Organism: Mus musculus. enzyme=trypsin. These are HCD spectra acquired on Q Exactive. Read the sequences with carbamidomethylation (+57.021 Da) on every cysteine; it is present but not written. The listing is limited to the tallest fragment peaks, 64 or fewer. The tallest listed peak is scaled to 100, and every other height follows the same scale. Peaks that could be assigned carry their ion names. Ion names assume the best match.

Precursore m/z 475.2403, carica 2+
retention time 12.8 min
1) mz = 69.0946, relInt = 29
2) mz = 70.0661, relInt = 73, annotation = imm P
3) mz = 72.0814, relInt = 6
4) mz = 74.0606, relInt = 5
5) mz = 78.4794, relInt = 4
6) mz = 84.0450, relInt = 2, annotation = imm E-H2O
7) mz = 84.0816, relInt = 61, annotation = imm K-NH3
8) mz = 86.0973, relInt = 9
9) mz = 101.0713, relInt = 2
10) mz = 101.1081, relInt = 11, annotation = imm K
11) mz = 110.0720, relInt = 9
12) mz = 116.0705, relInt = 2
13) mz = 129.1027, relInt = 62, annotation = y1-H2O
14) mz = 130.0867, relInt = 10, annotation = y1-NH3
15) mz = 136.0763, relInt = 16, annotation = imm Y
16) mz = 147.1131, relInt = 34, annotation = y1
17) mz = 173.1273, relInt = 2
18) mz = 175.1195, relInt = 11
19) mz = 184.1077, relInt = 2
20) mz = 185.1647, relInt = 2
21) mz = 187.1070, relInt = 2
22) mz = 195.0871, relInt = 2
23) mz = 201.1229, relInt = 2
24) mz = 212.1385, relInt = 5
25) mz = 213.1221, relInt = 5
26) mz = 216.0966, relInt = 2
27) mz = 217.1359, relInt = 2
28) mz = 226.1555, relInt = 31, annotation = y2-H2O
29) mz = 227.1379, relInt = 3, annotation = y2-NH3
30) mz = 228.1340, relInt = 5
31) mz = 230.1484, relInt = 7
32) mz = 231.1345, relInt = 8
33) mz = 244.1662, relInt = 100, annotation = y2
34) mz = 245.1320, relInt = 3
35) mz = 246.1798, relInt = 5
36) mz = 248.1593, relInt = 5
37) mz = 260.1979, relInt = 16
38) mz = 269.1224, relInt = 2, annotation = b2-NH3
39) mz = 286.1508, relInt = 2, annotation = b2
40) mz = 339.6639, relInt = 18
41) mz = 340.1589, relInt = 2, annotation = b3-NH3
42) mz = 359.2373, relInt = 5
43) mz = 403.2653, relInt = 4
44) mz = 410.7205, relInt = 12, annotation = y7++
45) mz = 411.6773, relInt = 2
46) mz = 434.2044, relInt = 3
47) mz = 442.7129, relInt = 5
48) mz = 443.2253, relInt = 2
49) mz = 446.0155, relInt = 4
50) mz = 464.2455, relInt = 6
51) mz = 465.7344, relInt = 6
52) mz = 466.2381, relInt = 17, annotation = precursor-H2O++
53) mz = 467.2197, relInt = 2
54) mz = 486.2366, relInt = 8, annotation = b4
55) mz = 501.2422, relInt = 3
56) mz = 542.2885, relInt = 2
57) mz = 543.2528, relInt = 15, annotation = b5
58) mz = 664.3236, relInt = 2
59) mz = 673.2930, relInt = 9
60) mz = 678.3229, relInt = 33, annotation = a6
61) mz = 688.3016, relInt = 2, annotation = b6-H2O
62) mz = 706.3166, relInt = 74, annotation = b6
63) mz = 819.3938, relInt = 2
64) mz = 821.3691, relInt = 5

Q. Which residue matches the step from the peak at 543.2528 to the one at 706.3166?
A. It works out to 163.0638, which fits tyrosine (Y) (residue mass 163.0633).

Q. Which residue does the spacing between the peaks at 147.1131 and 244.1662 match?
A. For a gap of 97.0531, the match is proline (P), with residue mass 97.0528.

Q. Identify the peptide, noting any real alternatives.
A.
1. ERAEGYPK - very strong

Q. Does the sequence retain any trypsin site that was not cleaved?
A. 1 missed, following R2.